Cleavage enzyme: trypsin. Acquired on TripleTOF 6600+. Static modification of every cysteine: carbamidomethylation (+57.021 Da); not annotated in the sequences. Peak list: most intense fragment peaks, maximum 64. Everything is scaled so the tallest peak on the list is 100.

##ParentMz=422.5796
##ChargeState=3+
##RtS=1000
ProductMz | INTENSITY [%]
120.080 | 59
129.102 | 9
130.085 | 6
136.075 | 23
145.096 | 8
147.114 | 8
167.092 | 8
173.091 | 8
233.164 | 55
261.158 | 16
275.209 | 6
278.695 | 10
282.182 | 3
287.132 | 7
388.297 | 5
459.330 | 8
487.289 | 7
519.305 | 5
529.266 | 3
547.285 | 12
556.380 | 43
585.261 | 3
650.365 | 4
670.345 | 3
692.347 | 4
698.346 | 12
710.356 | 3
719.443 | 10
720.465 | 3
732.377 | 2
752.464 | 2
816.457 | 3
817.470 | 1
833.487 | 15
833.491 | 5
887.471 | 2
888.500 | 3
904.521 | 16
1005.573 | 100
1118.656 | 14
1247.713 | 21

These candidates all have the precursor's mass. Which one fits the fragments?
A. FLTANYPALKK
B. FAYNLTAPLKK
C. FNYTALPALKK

Answer A: FLTANYPALKK. The b and y ions that match come to 14 for A, 7 for B and 8 for C.

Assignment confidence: 0.99
Annotation: 120.08 = imm. F, 129.10 = y1-H2O, 130.09 = y1-NH3, 136.08 = imm. Y, 145.10 = internal TA-CO, 147.11 = y1, 173.09 = internal TA, 233.16 = a2, 261.16 = b2, 275.21 = y2, 278.70 = y5^2+, 282.18 = internal PAL, 388.30 = y3, 459.33 = y4, 547.29 = b5, 556.38 = y5, 692.35 = b6-H2O, 710.36 = b6, 719.44 = y6, 816.46 = y7-NH3, 833.49 = y7, 904.52 = y8, 1005.57 = y9, 1118.66 = y10